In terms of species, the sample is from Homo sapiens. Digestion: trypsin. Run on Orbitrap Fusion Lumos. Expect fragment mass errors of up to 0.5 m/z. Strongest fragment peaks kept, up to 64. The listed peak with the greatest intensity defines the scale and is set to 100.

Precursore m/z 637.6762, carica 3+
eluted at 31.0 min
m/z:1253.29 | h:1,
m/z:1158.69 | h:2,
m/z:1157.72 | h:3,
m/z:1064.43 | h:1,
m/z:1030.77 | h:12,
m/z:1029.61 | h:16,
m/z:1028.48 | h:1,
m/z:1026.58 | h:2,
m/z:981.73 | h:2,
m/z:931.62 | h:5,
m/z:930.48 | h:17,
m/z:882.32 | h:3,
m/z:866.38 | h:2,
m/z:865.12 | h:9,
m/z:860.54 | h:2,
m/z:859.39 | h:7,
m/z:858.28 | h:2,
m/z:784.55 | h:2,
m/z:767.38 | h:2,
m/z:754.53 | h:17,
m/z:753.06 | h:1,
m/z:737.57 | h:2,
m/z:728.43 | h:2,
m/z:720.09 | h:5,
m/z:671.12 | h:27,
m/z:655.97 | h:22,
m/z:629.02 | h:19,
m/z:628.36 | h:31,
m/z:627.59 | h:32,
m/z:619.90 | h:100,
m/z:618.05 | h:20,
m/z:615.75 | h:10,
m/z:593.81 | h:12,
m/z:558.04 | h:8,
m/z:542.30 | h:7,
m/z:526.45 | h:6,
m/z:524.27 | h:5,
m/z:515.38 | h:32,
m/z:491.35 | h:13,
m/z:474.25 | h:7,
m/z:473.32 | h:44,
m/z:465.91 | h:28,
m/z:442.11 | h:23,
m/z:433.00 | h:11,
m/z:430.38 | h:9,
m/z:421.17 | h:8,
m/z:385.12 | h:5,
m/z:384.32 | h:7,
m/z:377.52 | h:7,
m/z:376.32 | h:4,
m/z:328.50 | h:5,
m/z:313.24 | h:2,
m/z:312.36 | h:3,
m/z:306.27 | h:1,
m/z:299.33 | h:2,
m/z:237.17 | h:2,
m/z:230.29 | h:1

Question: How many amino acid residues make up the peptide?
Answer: 13 residues.

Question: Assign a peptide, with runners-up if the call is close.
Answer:
  [+229.1629]-SVWGSLAVQNS[+79.9663]PK[+229.1629], probability 0.99

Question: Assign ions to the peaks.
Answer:
- y1, 376.32
- b6-18(2+), 421.17
- b6(2+), 430.38
- y5(2+) or y6-98(2+), 442.11
- b7(2+), 465.91
- y2, 473.32
- y2+i, 474.25
- y6(2+), 491.35
- b8(2+), 515.38
- y3-98, 542.30
- y9-18(2+), 618.05
- b11-98(2+), 671.12
- b5-18, 728.43
- y4, 754.53
- y5-98, 784.55
- b6, 859.39
- b6+i, 860.54
- y5, 882.32
- b7, 930.48
- b7+i, 931.62
- y6, 981.73
- b8, 1029.61
- b8+i, 1030.77
- b9, 1157.72
- b9+i, 1158.69